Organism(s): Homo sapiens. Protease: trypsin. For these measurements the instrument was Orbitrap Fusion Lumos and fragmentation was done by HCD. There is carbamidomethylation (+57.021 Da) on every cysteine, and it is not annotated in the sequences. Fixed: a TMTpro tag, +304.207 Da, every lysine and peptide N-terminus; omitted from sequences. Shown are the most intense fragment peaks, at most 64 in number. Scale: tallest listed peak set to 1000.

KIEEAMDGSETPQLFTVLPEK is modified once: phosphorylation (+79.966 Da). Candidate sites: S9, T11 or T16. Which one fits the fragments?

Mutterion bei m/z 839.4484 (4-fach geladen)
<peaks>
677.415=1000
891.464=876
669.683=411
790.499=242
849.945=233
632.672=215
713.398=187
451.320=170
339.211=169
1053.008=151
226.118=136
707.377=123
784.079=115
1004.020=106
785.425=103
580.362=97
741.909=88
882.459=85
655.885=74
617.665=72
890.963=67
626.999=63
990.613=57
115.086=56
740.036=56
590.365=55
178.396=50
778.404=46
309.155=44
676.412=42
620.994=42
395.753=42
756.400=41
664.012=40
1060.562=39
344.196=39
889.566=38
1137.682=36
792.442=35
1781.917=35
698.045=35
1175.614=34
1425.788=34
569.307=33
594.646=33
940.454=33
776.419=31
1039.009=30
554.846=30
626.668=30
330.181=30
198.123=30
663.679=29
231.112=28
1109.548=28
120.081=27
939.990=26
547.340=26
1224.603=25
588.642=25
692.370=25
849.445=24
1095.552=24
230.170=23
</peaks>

When tested against b9++ at 785.425 and b10++ at 849.945, the placement at T11 holds and the placement at S9 does not. On the basis of y6+ at 990.613, b13++ at 1053.008 and y7+ at 1137.682, the site that fits is T11, not T16. So it is T11: KIEEAMDGSET(+79.97)PQLFTVLPEK.

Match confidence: 0.95
Peak identities:
* 451.32 = y1+ +K
* 580.36 = y2+ +E
* 677.42 = y3+ +P
* 339.21 = y3++
* 790.50 = y4+ +L
* 395.75 = y4++
* 889.57 = y5+ +V
* 990.61 = y6+ +T
* 1137.68 = y7+ +F
* 554.85 = b4++
* 590.37 = b5++ +A
* 655.89 = b6++ +M
* 1425.79 = b7+ +D
* 713.40 = b7++
* 741.91 = b8++ +G
* 785.43 = b9++ +S
* 849.95 = b10++ +E
* 940.45 = b11++ +T(+79.97)
* 1053.01 = b13++ +PQ
* 1109.55 = b14++ +L
* 776.42 = b9-H2O++
* 1781.92 = b11-H3PO4+
* 891.46 = b11-H3PO4++
* 939.99 = b12-H3PO4++
* 1004.02 = b13-H3PO4++
* 1060.56 = b14-H3PO4++
* 1224.60 = b16-H2O++
* 198.12 = internal PQ-CO
* 226.12 = internal PQ
* 120.08 = F immonium